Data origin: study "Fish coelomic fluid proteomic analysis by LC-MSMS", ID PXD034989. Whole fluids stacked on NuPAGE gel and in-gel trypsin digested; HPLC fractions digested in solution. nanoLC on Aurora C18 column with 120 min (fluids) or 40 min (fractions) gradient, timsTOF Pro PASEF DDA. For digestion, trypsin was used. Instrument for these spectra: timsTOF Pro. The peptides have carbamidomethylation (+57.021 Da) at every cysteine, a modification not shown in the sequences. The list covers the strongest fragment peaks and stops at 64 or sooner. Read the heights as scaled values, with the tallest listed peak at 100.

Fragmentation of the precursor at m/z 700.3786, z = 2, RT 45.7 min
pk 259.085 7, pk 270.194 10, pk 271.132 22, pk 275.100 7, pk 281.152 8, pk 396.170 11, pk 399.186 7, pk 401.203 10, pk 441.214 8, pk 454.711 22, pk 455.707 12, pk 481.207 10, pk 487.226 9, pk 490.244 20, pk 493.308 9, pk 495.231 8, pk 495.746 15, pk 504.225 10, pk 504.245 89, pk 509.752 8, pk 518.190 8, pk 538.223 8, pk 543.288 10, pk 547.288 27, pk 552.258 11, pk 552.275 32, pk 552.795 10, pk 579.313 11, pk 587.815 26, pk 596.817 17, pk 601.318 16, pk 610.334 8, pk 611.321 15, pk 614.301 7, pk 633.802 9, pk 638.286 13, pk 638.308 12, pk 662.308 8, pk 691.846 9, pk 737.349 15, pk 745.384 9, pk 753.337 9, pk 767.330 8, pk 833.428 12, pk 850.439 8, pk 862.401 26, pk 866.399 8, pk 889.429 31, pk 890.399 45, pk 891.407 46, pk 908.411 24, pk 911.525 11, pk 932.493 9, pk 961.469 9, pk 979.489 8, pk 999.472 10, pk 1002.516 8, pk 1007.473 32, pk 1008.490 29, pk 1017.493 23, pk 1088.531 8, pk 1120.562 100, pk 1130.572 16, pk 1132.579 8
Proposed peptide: AVVLQGSNDVELR (prob. 90%)
Precursor error: -2.9 ppm | Matched intensity: 10% | Cleavages seen: 4 of 12 | Source protein: Collagen, type I, alpha 2 (col1a2, A0A8C9ZCV4) | Precursor neutral mass: 1398.743 Da | Residues whose order the peaks leave open: A1-V3, G6-S7, N8-R13
Peak identities:
y2-H2O	270.194
b5-H2O	493.308
y6	745.384
y8	889.429
y9-H2O	999.472
y9	1017.493
y10	1130.572